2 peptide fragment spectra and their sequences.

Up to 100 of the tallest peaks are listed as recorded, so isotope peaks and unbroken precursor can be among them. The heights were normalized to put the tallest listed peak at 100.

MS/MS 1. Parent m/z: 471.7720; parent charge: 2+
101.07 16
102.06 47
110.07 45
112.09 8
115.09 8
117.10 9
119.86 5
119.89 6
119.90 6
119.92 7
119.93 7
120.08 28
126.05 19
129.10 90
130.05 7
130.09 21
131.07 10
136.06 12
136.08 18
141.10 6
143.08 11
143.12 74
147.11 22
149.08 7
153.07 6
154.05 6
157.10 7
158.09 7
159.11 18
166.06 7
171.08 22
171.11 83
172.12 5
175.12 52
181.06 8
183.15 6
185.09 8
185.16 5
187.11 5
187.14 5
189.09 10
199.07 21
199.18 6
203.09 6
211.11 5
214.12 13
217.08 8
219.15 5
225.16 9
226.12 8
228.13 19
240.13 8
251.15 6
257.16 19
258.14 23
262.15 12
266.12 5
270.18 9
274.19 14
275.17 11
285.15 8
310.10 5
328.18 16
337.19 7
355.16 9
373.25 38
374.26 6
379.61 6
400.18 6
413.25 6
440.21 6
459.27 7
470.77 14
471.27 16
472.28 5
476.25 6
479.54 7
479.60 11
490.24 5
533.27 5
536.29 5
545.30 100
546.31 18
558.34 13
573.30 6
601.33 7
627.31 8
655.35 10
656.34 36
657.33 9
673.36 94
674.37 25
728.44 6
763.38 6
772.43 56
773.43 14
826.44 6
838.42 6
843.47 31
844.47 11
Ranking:
1. VAVQGDVVR - very high
Formula: C40H71N13O13; Mass error: +0.0 ppm; Explained intensity: 49%; Cleavages seen: 7 of 8; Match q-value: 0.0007; Protein: Bifunctional glutamate/proline--tRNA ligase (EPRS1, P07814)
Fragment annotation:
imm Q: 101.07
imm R-NH3: 112.09
a2: 143.12
y1-NH3: 158.09
b2: 171.11
b2 M+1: 172.12
y1: 175.12
int. VQ: 228.13
y2-NH3: 257.16
b3: 270.18
y2: 274.19
int. VQG: 285.15
y6-H2O^2: 328.18
y6^2: 337.19
y3: 373.25
y3 M+1: 374.26
int. VQGD: 400.18
y5: 545.30
y5 M+1: 546.31
y6-H2O: 655.35
y6-NH3: 656.34
y6: 673.36
y6 M+1: 674.37
y7: 772.43
y7 M+1: 773.43
y8-NH3: 826.44
y8: 843.47
y8 M+1: 844.47

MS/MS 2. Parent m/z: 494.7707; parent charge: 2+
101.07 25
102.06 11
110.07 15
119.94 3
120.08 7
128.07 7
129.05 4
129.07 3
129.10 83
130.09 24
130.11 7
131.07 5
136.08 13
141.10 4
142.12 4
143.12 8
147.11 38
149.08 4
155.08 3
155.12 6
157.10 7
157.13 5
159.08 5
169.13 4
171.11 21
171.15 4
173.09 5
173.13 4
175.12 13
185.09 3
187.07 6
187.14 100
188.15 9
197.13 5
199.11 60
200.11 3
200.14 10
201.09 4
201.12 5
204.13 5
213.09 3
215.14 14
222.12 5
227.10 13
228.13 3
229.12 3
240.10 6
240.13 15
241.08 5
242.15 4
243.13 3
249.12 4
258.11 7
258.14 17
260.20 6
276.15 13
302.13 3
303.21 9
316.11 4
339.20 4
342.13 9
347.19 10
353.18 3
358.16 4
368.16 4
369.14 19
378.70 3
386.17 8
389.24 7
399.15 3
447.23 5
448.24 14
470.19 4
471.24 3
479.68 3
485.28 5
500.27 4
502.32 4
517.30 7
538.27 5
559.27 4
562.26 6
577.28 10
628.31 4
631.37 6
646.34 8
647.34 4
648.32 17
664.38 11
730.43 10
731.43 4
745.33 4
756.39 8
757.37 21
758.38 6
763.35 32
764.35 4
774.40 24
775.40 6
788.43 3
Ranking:
1. TLQEQLEK - very high
Formula: C42H73N11O16; Mass error: +3.2 ppm; Explained intensity: 45%; Cleavages seen: 6 of 7; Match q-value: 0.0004; Protein: Pinin (PNN, Q9H307)
Fragment annotation:
imm Q: 101.07
imm E: 102.06
y1-H2O: 129.10
y1-NH3: 130.09
y1-H2O M+1: 130.11
y1: 147.11
a2: 187.14
a2 M+1: 188.15
b2-H2O: 197.13
b2: 215.14
y2-H2O: 258.14
y2: 276.15
int. QEQ-H2O: 368.16
y6-H2O^2: 378.70
int. QEQ: 386.17
y3: 389.24
y4-NH3: 500.27
y4: 517.30
y5: 646.34
y5 M+1: 647.34
y6-H2O: 756.39
y6-NH3: 757.37
y6-NH3 M+1: 758.38
y6: 774.40
y6 M+1: 775.40

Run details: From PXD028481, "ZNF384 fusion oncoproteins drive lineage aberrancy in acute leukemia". Species sampled: Homo sapiens. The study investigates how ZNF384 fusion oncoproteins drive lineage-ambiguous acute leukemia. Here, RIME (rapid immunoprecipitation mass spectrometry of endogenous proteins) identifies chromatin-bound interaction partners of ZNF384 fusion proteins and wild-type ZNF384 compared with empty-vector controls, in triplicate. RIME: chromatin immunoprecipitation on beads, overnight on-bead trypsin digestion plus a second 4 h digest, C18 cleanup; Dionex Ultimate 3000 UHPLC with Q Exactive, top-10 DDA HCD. Protease used: trypsin. Mass spectrometer: Q Exactive. Fragmentation method: HCD.